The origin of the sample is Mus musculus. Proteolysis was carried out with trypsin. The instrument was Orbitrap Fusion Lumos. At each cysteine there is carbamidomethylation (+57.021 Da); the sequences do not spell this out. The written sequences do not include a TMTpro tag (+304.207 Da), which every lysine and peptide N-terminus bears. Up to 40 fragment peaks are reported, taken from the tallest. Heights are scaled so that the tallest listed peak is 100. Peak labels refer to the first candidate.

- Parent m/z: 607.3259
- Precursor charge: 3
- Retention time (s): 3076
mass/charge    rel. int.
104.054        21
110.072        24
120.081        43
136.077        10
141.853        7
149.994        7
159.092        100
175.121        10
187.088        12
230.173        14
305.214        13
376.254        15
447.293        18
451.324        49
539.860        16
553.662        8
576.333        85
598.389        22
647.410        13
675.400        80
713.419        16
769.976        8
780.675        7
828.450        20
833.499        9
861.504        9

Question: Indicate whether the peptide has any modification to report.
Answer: Nope.

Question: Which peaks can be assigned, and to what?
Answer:
y1 +K: 451.32
y2 +F: 598.39
y3 +D: 713.42
y4 +D: 828.45
b1 +A: 376.25
b2 +A: 447.29
b3 +E: 576.33
b4 +V: 675.40
a4: 647.41
imm(M): 104.05
imm(F): 120.08
imm(W): 159.09
whole tag: 305.21

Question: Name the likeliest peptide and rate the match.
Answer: AAEVWMDDFK
Match confidence: 0.99
Could also be: none found

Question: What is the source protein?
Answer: Polypeptide N-acetylgalactosaminyltransferase (Galnt9, G3X942), residues 401 to 410.